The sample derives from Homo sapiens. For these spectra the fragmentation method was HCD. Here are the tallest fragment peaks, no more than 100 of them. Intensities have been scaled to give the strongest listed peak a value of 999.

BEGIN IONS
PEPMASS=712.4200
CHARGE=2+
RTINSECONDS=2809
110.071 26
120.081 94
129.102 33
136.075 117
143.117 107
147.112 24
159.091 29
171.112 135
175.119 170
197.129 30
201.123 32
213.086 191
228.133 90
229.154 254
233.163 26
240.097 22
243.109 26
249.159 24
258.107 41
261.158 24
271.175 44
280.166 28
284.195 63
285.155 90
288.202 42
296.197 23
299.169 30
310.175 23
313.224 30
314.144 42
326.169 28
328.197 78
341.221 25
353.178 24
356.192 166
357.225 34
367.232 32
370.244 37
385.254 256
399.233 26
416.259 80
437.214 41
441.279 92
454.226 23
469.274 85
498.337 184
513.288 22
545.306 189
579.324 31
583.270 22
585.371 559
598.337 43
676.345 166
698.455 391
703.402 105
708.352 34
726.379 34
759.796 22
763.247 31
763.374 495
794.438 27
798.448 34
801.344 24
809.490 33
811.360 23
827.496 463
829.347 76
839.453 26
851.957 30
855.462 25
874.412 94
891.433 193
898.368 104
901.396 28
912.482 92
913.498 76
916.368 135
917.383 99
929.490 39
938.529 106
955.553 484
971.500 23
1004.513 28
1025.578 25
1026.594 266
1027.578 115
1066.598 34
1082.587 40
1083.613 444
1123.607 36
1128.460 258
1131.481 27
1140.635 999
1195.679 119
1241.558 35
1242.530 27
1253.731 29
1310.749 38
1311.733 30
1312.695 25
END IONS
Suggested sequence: LGIGGAQELSLRPL (90%)
Modified residues: none; Chemical formula: C63H110N18O19; Calculated mass: 1422.8195 Da; Precursor mass error: +4.2 ppm; Explained intensity: 58%; Bonds covered: 12 of 13; Source protein: Phostensin (PPP1R18, Q6NYC8); Position in protein: 154-167; Protein's organism: Homo sapiens; Observed mass: 1422.825 Da
Marked peaks:
1140.64  y11
585.37  y5
955.55  y8
827.50  y7
1083.61  y10
698.46  y6
1026.59  y9
385.25  y3
229.15  y2
498.34  y4
171.11  b2
1195.68  b12
143.12  a2
938.53  y8-NH3
703.40  prec-H2O++
441.28  a6
228.13  internal GIG
285.16  internal GIGG
469.27  b6
284.20  b3
598.34  b12++
314.14  internal GGAQ
258.11  internal QE
1310.75  y13
1123.61  y11-NH3
726.38  b8
1066.60  y10-NH3
357.23  internal SLR
809.49  y7-H2O
201.12  internal LS
579.32  b7-H2O
313.22  a4
299.17  internal IGGA
1253.73  y12
839.45  b9
341.22  b4
240.10  internal QE-H2O